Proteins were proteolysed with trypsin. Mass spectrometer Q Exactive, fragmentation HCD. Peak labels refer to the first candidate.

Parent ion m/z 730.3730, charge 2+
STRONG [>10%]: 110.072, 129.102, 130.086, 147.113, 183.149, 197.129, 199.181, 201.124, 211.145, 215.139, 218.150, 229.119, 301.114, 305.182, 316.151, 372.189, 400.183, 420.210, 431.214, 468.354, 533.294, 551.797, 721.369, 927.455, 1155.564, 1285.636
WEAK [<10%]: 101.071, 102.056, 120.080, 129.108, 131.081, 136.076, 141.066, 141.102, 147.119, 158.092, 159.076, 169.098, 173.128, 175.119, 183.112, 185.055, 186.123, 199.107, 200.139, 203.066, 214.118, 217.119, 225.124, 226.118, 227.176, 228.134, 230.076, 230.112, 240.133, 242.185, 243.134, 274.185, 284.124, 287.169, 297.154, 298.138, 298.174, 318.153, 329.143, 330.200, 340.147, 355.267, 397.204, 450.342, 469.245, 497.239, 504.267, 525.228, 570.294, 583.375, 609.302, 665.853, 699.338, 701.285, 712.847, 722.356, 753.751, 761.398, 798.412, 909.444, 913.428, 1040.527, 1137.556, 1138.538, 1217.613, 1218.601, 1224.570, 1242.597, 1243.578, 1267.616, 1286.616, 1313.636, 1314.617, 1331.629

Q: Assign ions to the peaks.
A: 147.113 is y1 +K; 218.150 is y2 +A; 305.182 is y3 +S; 420.210 is y4 +D; 533.294 is y5 +L; 761.398 is y7 +LD; 551.797 is y10^2+ +NAR; 1217.613 is y11 +D; 665.853 is y12^2+ +L; 243.134 is b2 +EL; 699.338 is b6; 927.455 is b8 +LD; 1155.564 is b10 +LD; 1242.597 is b11 +S; 1313.636 is b12 +A; 129.102 is y1-H2O; 130.086 is y1-NH3; 200.139 is y2-H2O; 201.124 is y2-NH3; 287.169 is y3-H2O; 316.151 is y6-NH3^2+; 225.124 is b2-H2O; 340.147 is b3-H2O; 525.228 is b5-H2O; 909.444 is b8-H2O; 1137.556 is b10-H2O; 1138.538 is b10-NH3; 102.056 is a1; 215.139 is a2; 1285.636 is a12; 721.369 is parent-H2O^2+; 131.081 is int SA-CO; 141.066 is int SA-H2O; 159.076 is int SA; 185.055 is int DS-H2O; 203.066 is int DS; 229.119 is int LD; 230.076 is int DN; 301.114 is int DNA

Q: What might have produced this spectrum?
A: ELDNARLDLDSAK, confident

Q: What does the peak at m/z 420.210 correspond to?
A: Ion: y4. m/z: 420.210. Corresponds to the last 4 residues (DSAK), charge 1+.